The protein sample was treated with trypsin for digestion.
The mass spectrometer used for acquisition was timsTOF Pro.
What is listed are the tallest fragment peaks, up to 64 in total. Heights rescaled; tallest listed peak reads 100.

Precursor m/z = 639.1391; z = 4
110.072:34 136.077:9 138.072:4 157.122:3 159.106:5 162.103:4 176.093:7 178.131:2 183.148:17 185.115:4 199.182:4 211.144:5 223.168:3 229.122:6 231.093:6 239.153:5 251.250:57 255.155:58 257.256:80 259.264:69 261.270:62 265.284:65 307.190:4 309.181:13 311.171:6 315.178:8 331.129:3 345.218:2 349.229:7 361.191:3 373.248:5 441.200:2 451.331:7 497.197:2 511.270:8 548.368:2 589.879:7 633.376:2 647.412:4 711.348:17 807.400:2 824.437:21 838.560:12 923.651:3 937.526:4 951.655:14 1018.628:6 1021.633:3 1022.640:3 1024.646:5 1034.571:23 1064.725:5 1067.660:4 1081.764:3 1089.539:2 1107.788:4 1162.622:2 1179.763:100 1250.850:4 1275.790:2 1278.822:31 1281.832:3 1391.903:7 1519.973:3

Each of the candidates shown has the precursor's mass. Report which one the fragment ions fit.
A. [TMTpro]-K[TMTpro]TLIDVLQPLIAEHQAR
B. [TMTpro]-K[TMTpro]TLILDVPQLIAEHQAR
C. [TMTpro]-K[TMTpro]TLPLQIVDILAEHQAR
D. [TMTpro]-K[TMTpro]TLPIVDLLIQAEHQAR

Selected: A, [TMTpro]-K[TMTpro]TLIDVLQPLIAEHQAR. Series b and y, matched ions: 13 for A, 9 for B, 6 for C and 4 for D.

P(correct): 99%
Annotated peaks: H immonium 110.072; y4 511.270; y6 711.348; y7-NH3 807.400; y7 824.437; b2 838.560; a3 923.651; y8 937.526; b3 951.655; y9 1034.571; b4 1064.725; y10 1162.622; b5 1179.763; b6 1278.822; b7 1391.903; b8 1519.973